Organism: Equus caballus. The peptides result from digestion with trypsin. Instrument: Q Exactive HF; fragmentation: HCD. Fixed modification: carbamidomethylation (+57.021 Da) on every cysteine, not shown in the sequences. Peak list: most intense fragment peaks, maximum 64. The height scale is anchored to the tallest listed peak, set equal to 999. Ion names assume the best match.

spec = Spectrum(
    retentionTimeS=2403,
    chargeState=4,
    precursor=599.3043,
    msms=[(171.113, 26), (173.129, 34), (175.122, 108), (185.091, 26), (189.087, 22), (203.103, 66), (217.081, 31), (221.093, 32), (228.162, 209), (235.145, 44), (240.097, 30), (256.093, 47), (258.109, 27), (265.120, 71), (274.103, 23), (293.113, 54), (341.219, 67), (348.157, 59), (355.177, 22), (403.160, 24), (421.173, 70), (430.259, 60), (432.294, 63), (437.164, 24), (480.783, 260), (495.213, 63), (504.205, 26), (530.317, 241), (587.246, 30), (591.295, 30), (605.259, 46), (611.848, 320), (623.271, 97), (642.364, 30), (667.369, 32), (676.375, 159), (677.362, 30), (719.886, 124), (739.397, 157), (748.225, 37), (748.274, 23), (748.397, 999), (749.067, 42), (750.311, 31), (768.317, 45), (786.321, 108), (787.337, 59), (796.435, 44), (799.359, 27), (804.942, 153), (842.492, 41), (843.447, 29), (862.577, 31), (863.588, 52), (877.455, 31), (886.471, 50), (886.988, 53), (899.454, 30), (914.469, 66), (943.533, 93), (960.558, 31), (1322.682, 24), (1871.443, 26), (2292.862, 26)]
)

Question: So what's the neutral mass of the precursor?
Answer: 2393.188 Da = 4 × (m/z − 1.00728).

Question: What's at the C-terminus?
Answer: Arginine, written R.

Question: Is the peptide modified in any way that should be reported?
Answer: The answer is no.

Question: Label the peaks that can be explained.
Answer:
* 171.113 = int(LG)
* 175.122 = y1
* 185.091 = b2-H2O
* 189.087 = int(TS)
* 203.103 = b2
* 217.081 = int(SE)
* 240.097 = int(EQ-H2O)
* 256.093 = int(GSE-H2O)
* 258.109 = int(EQ)
* 265.120 = int(TY)
* 274.103 = int(GSE)
* 293.113 = int(YE)
* 348.157 = b3-H2O
* 403.160 = int(YEQ-H2O)
* 421.173 = int(YEQ)
* 430.259 = y7++
* 437.164 = int(GSEY)
* 480.783 = y8++
* 495.213 = b4
* 530.317 = y9++
* 605.259 = b5-H2O
* 611.848 = y10++
* 623.271 = b5
* 642.364 = y5-NH3
* 667.369 = y11-H2O++
* 676.375 = y11++
* 719.886 = y12++
* 739.397 = y13-H2O++
* 748.397 = y13++
* 768.317 = b6-H2O
* 796.435 = y14-NH3++
* 804.942 = y14++
* 842.492 = y7-NH3
* 886.471 = y15++
* 943.533 = y8-NH3
* 960.558 = y8

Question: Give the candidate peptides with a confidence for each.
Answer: TTYEQYLGSEYVTSITNLRR - very strong

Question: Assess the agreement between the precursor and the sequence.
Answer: We calculate m/z 599.3039, so the error is +0.7 ppm.

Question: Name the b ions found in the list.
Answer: b2, b4 and b5.

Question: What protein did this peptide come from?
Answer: Lactotransferrin (LTF, O77811), residues 661 to 680.

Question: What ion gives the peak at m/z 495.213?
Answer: The ion observed at m/z 495.213 is b4. It represents the first 4 residues (TTYE), charge 1+.